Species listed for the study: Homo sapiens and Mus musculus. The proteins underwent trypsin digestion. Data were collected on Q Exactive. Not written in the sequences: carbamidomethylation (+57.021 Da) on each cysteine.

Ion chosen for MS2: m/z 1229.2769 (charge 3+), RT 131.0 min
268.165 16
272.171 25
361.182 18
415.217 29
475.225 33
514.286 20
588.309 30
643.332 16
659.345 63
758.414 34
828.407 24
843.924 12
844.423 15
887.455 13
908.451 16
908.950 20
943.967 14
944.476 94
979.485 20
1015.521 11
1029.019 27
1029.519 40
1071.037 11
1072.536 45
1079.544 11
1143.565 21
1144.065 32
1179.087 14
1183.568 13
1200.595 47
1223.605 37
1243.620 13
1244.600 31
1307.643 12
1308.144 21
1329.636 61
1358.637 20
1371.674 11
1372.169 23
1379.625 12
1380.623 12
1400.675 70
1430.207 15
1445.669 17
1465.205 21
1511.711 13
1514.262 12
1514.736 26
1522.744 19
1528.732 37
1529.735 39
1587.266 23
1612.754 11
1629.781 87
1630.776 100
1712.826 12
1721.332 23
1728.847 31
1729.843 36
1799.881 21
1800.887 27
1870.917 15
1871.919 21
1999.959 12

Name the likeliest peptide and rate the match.
1. LTAEVENAKCQNSKLEAAVTQAEQQGEVALNDAR	99%

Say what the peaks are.
361.182	y3
475.225	y4
588.309	y5
659.345	y6
758.414	y7
887.455	y8
944.476	y9
1072.536	y10
1200.595	y11
1329.636	y12
1400.675	y13
1528.732	y14
1629.781	y15
1728.847	y16
1799.881	y17
1870.917	y18
1999.959	y19
1465.205	y27(2+)
415.217	b4
514.286	b5
643.332	b6
828.407	b8
1244.600	b11
1358.637	b12
1445.669	b13
843.924	b15(2+)
908.451	b16(2+)
943.967	b17(2+)
979.485	b18(2+)
1029.019	b19(2+)
1079.544	b20(2+)
1143.565	b21(2+)
1179.087	b22(2+)
1243.620	b23(2+)
1307.643	b24(2+)
1371.674	b25(2+)
1183.568	y11-NH3
1511.711	y14-NH3
1612.754	y15-NH3
268.165	b3-H2O
1071.037	b20-NH3(2+)
1223.605	prec-NH3(3+)
844.423	b15(2+) 13C
908.950	b16(2+) 13C
1029.519	b19(2+) 13C
1144.065	b21(2+) 13C
1308.144	b24(2+) 13C
1372.169	b25(2+) 13C
1529.735	y14 13C
1630.776	y15 13C
1729.843	y16 13C
1800.887	y17 13C
1871.919	y18 13C

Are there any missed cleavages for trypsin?
The count is 2, after K9 and K14.

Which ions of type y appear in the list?
y3, y4, y5, y6, y7, y8, y9, y10, y11, y12, y13, y14, y15, y16, y17, y18, y19 and y27.

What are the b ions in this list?
b4, b5, b6, b8, b11, b12, b13, b15, b16, b17, b18, b19, b20, b21, b22, b23, b24 and b25.

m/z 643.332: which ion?
The peak at m/z 643.332 is b6: the first 6 residues (LTAEVE), charge 1+.